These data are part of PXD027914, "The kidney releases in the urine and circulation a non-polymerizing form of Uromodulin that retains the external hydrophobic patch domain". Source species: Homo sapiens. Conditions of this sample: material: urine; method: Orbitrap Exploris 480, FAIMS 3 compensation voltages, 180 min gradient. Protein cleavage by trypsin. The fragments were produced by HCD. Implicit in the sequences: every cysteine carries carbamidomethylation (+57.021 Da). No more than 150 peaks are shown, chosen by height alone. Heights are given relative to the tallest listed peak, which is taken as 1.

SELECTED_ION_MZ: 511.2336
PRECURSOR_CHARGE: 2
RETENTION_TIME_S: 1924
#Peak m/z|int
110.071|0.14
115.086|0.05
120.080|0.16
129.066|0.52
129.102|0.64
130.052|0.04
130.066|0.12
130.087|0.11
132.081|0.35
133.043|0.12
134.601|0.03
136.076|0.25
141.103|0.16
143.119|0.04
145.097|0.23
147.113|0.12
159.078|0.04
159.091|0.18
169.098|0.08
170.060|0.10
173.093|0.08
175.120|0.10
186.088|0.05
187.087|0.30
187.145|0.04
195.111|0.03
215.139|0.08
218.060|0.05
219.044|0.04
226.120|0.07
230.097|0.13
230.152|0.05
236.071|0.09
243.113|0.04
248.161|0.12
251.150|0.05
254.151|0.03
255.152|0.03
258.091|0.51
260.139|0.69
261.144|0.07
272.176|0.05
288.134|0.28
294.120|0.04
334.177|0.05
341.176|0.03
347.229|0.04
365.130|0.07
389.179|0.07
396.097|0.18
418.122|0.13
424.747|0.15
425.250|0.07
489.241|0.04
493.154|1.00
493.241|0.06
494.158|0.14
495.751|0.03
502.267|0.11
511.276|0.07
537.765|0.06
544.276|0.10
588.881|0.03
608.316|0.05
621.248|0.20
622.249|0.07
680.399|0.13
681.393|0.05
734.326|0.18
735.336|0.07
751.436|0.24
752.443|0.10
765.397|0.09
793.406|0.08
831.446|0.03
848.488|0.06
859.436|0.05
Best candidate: TWLKPCCG
P(correct): 99%
Also possible: -
Formula: C44H68N12O12S2; Calculated monoisotopic mass: 1020.4521 Da; Bonds covered: 5 of 7; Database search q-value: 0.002; Measured neutral mass: 1020.453 Da; Residues the ladder does not order: T1-W2, C7-G8
Labelled peaks: 133.04 (imm. C(cam)) | 159.09 (imm. W) | 218.06 (y2-H2O) | 236.07 (y2) | 260.14 (a2) | 261.14 (a2 M+1) | 288.13 (b2) | 396.10 (y3) | 418.12 (int PCC) | 493.15 (y4) | 494.16 (y4 M+1) | 621.25 (y5) | 622.25 (y5 M+1) | 734.33 (y6) | 735.34 (y6 M+1)